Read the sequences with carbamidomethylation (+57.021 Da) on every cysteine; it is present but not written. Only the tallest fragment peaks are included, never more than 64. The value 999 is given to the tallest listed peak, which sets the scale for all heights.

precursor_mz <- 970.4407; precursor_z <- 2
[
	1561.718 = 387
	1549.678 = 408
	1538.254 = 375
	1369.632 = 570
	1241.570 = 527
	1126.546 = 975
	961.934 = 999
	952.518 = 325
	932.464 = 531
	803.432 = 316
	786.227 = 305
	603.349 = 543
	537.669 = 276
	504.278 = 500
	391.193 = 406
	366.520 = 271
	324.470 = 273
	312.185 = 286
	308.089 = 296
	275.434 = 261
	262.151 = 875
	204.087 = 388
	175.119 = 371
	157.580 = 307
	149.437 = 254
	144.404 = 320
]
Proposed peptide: SSGPNQQDGHEAEVIESR (99%)
Precursor mass error: +0.0 ppm; Bond coverage: 10 of 17; Source protein: Perilipin (PLIN2, A0A671YVB0); Location: 285-302; Taxon: Sparus aurata; Precursor neutral mass: 1938.867 Da
Peak labels:
y1 175.12
y2 262.15
y3 391.19
y4 504.28
y5 603.35
y7 803.43
y8 932.46
parent-NH3++ 961.93
y10 1126.55
y11 1241.57
y12 1369.63
b15 1549.68

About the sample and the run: Sample species: Sparus aurata. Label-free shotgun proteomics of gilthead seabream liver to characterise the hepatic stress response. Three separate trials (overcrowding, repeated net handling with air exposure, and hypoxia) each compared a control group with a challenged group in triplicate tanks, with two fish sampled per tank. The protease here was trypsin. The data come from Q Exactive.